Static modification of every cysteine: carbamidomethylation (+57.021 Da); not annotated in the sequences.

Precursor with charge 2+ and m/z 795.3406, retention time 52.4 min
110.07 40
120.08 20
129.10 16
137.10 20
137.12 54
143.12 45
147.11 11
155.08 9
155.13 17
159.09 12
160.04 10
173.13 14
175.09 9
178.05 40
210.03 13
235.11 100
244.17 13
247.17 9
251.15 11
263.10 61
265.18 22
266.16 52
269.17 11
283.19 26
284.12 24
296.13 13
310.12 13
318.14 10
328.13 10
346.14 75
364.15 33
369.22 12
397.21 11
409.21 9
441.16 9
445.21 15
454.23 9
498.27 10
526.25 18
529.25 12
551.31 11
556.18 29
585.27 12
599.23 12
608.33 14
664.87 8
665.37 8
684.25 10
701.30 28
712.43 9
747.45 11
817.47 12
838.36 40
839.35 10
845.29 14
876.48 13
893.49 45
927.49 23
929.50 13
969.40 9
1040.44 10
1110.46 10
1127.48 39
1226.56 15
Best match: DFTVSAMHGDMDQK[Label:13C(6)15N(2)]
Confidence: 0.99
Other possibilities: none in contention
PTMs: a heavy SILAC label on K14
Molecular formula: C59[13C]6H100N16[15N]2O24S2
Monoisotopic mass: 1588.6741 Da
Intensity explained: 51%
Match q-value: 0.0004
Source protein: Eukaryotic initiation factor 4A-I (EIF4A1, P60842)
Residues: 296-309
Taxon: Homo sapiens
Order not fixed by the main ion series: D1-F2, G9-D10, M11-D12
What each peak is: imm. H at 110.07; imm. F at 120.08; y1-H2O+ at 137.12; y1+ at 155.13; a2+ at 235.11; b2+ at 263.10; y2-H2O+ at 265.18; y2-NH3+ at 266.16; y2+ at 283.19; internal HGD at 310.12; b3-H2O+ at 346.14; b3+ at 364.15; internal MHGD at 441.16; b4-H2O+ at 445.21; y4+ at 529.25; y6+ at 701.30; y7+ at 838.36; y8+ at 969.40; y9+ at 1040.44; y10+ at 1127.48

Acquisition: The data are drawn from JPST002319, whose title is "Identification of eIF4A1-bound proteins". The sample was taken from Homo sapiens. Sample details: strain: HEK293; material: cells; extract: streptavidin pulldown; silac mix: light naive cells vs heavy SBP-tagged eIF4A1-expressing cells. Peptides were generated by digestion with trypsin. MS used: Q Exactive.